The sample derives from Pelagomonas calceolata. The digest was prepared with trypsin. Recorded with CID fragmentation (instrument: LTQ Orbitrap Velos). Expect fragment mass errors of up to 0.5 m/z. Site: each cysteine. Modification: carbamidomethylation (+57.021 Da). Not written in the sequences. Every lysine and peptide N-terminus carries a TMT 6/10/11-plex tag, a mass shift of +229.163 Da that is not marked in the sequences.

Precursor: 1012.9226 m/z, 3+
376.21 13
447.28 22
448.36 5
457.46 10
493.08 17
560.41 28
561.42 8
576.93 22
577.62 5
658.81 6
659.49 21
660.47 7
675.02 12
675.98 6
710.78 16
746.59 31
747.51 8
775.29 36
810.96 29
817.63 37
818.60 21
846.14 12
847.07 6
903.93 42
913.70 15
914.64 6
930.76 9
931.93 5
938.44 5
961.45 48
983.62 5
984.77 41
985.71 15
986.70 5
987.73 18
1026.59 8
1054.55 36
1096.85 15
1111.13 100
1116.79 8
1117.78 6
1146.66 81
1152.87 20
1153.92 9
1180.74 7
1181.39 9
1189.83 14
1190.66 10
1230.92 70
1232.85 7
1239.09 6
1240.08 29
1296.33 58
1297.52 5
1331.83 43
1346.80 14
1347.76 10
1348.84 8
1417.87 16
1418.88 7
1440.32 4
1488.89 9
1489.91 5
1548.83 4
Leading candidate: KLAAAAPAPVAEAADDEGLASVLAK - 99%
PTMs: only the fixed ones
Chemical formula: C127[13C]12H233N30[15N]3O41
Calculated mass: 3035.7475 Da
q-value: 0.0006
Source protein: Sec1 family domain-containing protein 1 (PECAL_4P27680, A0A8J2SXQ4)
Residues: 457-481
Protein's organism: Pelagomonas calceolata
Precursor neutral mass: 3035.746 Da
Assigned peaks:
ion	m/z
y1	376.21
y2	447.28
y2 M+1	448.36
b5^2	457.46
b6^2	493.08
y3	560.41
y3 M+1	561.42
b8^2	576.93
y4	659.49
y4 M+1	660.47
b10^2	675.02
b11^2	710.78
y5	746.59
y5 M+1	747.51
b12^2	775.29
b13^2	810.96
y6	817.63
y6 M+1	818.60
b14^2	846.14
b15^2	903.93
b5	913.70
b5 M+1	914.64
y7	930.76
y7 M+1	931.93
b16^2	961.45
b6	984.77
b6 M+1	985.71
y8	987.73
b18^2	1054.55
y9	1116.79
y9 M+1	1117.78
b8	1152.87
b8 M+1	1153.92
b21-H2O^2	1180.74
b21^2	1189.83
b9-NH3	1232.85
y11	1346.80
y11 M+1	1347.76
y12	1417.87
y12 M+1	1418.88
y13	1488.89
y13 M+1	1489.91